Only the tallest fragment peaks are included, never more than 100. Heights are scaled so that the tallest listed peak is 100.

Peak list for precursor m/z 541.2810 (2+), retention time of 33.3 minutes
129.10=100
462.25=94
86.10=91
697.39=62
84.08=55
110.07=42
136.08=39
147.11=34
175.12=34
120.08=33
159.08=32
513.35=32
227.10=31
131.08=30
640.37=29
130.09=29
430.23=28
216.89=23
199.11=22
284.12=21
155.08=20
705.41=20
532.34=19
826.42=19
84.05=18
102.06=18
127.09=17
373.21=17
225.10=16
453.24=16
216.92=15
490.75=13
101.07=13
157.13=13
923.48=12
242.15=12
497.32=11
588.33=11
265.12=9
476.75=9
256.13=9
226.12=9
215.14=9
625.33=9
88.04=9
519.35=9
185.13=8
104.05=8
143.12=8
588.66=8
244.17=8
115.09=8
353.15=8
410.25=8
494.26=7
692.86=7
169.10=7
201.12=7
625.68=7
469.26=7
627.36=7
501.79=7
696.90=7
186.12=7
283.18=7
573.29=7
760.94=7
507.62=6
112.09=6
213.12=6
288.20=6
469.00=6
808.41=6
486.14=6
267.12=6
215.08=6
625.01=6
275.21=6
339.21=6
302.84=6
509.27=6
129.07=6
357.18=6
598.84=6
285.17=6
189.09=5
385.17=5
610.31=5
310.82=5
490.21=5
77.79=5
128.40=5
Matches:
1. TGPEGPLGPEK, high
Molecular formula: C47H76N12O17; Monoisotopic mass: 1080.5451 Da; Mass error: +2.1 ppm; Explained intensity: 49%; Bond coverage: 8 of 10; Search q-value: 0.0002; From protein: Nck-associated protein 5-like (Nckap5l, Q6GQX2); Residues: 668-678; Neutral mass: 1080.547 Da
Labelled peaks:
  84.05 E-H2O immonium
  84.08 K-NH3 immonium
  86.10 L/I immonium
  102.06 E immonium
  129.10 y1-H2O
  130.09 y1-NH3
  131.08 a2
  147.11 y1
  159.08 b2
  256.13 b3
  284.12 internal GPE
  373.21 y3
  385.17 b4
  430.23 y4
  453.24 y9-H2O++
  462.25 y9++
  490.75 y10++
  494.26 internal PEGPL
  640.37 y6
  697.39 y7
  808.41 y8-H2O
  826.42 y8
  923.48 y9

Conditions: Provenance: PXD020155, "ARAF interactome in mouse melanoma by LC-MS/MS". Organism of origin: Mus musculus. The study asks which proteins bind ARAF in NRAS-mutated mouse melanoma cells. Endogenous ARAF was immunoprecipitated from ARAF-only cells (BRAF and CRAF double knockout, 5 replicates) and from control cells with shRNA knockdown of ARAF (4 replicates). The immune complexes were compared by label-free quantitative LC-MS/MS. Sample conditions: strain: NRAS-mutated mouse melanoma cells; material: cultured melanoma cells; medium: HAM F-12 with 10% fetal bovine serum; extract: anti-ARAF immunoprecipitation, on-bead tryptic digest. The proteins had been digested by trypsin. MS instrument: Q Exactive HF-X | fragmentation: HCD.